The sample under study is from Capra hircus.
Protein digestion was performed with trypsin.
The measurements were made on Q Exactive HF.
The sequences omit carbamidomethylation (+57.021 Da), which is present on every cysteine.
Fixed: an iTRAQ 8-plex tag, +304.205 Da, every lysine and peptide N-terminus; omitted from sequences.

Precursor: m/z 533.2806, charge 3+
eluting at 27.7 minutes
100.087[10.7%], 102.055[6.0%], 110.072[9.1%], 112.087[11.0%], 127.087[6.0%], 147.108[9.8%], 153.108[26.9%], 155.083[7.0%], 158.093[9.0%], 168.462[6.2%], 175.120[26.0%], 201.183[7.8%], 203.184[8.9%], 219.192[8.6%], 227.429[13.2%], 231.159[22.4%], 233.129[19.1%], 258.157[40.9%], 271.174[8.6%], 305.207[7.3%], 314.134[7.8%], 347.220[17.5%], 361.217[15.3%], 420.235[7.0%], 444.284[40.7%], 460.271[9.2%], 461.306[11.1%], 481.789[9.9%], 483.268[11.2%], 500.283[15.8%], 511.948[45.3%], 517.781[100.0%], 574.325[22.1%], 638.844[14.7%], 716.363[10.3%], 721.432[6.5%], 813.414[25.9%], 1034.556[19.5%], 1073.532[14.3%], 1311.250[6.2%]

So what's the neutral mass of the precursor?
1596.820 Da. Working: subtract the proton mass 1.00728 from the m/z, then multiply by 3.

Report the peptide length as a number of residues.
It contains 10 residues.

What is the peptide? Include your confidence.
RPYPTDLEM(ox)R (confidence 0.99)

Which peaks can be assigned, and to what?
- 102.055: immonium E
- 112.087: immonium R-NH3
- 158.093: y1-NH3
- 175.120: y1
- 231.159: b1 2+
- 258.157: y2-CH4SO
- 271.174: b2-NH3 2+
- 314.134: internal-PTD
- 361.217: b3 2+
- 460.271: b5 2+
- 461.306: b1
- 500.283: y4-CH4SO
- 511.948: prec-CH4SO 3+
- 517.781: b6 2+
- 574.325: b7 2+
- 638.844: b8 2+
- 721.432: b3
- 813.414: y7-CH4SO
- 1034.556: b6
- 1073.532: y9-CH4SO

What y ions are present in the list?
y1.